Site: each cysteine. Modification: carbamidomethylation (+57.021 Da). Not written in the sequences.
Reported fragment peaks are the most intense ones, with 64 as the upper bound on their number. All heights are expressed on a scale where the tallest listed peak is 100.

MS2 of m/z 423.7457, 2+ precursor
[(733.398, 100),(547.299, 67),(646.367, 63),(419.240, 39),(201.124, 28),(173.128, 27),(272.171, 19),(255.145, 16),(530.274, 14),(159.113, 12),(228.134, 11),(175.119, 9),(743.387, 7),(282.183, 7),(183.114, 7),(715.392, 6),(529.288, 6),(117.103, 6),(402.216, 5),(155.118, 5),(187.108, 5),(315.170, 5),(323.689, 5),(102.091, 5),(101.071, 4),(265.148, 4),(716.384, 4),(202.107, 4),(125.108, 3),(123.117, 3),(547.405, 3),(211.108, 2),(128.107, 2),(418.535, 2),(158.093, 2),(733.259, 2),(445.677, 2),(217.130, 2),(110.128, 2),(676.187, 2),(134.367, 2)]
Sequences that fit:
1. LSVQFPR [firm, 99%]
Monoisotopic mass: 845.4759 Da
Precursor error: +1.1 ppm
Bond coverage: 6 of 6
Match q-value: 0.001
From protein: Apolipoprotein D (RvY_00321-1, A0A1D1UJR8)
Position in protein: 113-119
Species: Ramazzottius varieornatus
Measured neutral mass: 845.477 Da
Residues whose order the peaks leave open: none
Fragment annotation: {"175.119": "y1", "272.171": "y2", "419.240": "y3", "547.299": "y4", "646.367": "y5", "323.689": "y5²⁺", "733.398": "y6", "201.124": "b2", "158.093": "y1-NH3", "255.145": "y2-NH3", "402.216": "y3-NH3", "529.288": "y4-H2O", "530.274": "y4-NH3", "315.170": "y5-NH3²⁺", "715.392": "y6-H2O", "183.114": "b2-H2O", "282.183": "b3-H2O", "173.128": "a2", "159.113": "internal-SV-CO", "187.108": "internal-SV", "228.134": "internal-VQ", "101.071": "Q immonium"}

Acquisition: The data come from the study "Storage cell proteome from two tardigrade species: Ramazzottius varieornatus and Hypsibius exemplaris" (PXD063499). Species in the dataset: Ramazzottius varieornatus and Hypsibius exemplaris. The sample: material: storage cells; treatment: starved 48 h. Enzymatic digestion was performed using trypsin. Fragmentation by HCD; spectra measured on Orbitrap Exploris 480.